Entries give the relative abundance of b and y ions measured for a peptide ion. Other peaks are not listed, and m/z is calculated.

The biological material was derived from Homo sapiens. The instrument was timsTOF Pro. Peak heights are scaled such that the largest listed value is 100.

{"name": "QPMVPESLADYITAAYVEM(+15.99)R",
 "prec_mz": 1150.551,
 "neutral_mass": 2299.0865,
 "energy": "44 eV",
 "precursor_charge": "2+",
 "mz_values": [357.159,456.228,550.265,713.329,855.403,956.451],
 "intensity_values": [95,94,82,100,64,42],
 "annotation": ["b3+","b4+","y4+","y5+","y7+","y8+"]}

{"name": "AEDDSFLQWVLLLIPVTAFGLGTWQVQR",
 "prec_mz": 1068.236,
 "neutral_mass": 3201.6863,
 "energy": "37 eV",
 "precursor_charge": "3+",
 "mz_values": [402.246,530.305,682.359,716.384,778.325,780.420,817.432,836.962,874.453,893.504,906.384,1044.558,1149.162,1191.627,1530.784],
 "intensity_values": [60,65,71,33,63,100,31,66,10,71,62,8,87,45,58],
 "annotation": ["y3+","y4+","y12++","y5+","b7+","y14++","y6+","y15++","y7+","y16++","b8+","y9+","y20++","y10+","b13+"]}

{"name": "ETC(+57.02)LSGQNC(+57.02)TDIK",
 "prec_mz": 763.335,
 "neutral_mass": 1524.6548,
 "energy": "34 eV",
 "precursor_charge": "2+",
 "mz_values": [391.128,476.271,636.302,750.345,776.324,878.404,935.425,1022.457,1135.541,1266.473],
 "intensity_values": [77,65,76,100,70,80,81,85,39,67],
 "annotation": ["b3+","y4+","y5+","y6+","b7+","y7+","y8+","y9+","y10+","b11+"]}

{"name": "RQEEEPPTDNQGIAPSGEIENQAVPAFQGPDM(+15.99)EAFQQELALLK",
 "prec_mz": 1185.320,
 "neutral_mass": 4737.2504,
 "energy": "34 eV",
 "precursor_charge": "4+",
 "mz_values": [414.210,444.318,543.252,545.319,557.402,672.295,686.445,691.303,747.845,783.363,814.503,824.916,853.427,917.456,968.438,1024.980,1026.509,1075.035,1089.630,1124.570,1160.088,1160.667,1246.070,1295.604,1494.682],
 "intensity_values": [47,77,36,100,97,62,54,62,69,35,35,15,50,48,35,33,34,35,57,43,55,50,62,36,34],
 "annotation": ["b3+","y4+","b4+","y9++","y5+","b5+","y6+","b12++","b13++","b14++","y7+","y14++","y15++","y16++","b18++","b19++","y18++","y19++","y9+","y20++","y21++","y10+","b23++","b24++","b13+"]}

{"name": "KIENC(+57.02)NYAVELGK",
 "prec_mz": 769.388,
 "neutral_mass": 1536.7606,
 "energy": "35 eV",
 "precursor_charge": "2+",
 "mz_values": [317.218,446.261,545.329,616.366,645.302,922.409,1053.503,1092.514,1167.546,1296.589],
 "intensity_values": [100,63,75,52,61,72,44,52,11,50],
 "annotation": ["y3+","y4+","y5+","y6+","b5+","b7+","y9+","b9+","y10+","y11+"]}

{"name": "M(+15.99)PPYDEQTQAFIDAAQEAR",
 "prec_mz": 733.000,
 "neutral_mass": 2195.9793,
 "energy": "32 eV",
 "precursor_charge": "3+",
 "mz_values": [245.095,246.156,375.199,503.257,505.212,574.294,620.238,645.331,749.281,760.358,873.442,877.340,978.387,1020.511,1091.548,1106.446,1177.483,1324.551],
 "intensity_values": [100,29,27,52,66,79,28,64,38,57,64,28,20,32,9,27,25,36],
 "annotation": ["b2+","y2+","y3+","y4+","b4+","y5+","b5+","y6+","b6+","y7+","y8+","b7+","b8+","y9+","y10+","b9+","b10+","b11+"]}

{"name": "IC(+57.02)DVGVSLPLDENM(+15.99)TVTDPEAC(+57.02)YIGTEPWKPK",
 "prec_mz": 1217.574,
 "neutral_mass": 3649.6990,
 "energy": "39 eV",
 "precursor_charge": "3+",
 "mz_values": [488.217,545.239,644.307,655.393,731.339,844.423,1054.560,1241.567,1299.080,1404.149],
 "intensity_values": [56,94,100,54,56,73,62,88,68,48],
 "annotation": ["b4+","b5+","b6+","y5+","b7+","b8+","b10+","y21++","y22++","y24++"]}

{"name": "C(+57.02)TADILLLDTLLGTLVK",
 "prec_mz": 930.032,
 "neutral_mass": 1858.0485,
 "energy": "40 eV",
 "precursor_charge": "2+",
 "mz_values": [359.265,448.150,460.313,517.334,561.234,630.419,674.318,743.503,787.402,959.577,1015.513,1072.661,1185.745,1298.829],
 "intensity_values": [31,100,65,33,98,70,69,65,62,59,42,80,62,44],
 "annotation": ["y3+","b4+","y4+","y5+","b5+","y6+","b6+","y7+","b7+","y9+","b9+","y10+","y11+","y12+"]}

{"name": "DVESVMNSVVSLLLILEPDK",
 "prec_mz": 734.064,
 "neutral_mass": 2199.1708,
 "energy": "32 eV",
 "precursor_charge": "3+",
 "mz_values": [431.177,488.235,530.246,601.319,714.403,827.487,862.361,940.571,961.430],
 "intensity_values": [42,81,31,21,100,50,39,45,41],
 "annotation": ["b4+","y4+","b5+","y5+","y6+","y7+","b8+","y8+","b9+"]}

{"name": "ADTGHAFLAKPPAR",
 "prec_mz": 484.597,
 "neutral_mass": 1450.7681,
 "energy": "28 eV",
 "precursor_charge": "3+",
 "mz_values": [343.209,440.262,482.199,568.357,813.389,899.546],
 "intensity_values": [61,59,100,55,39,39],
 "annotation": ["y3+","y4+","b5+","y5+","b8+","y8+"]}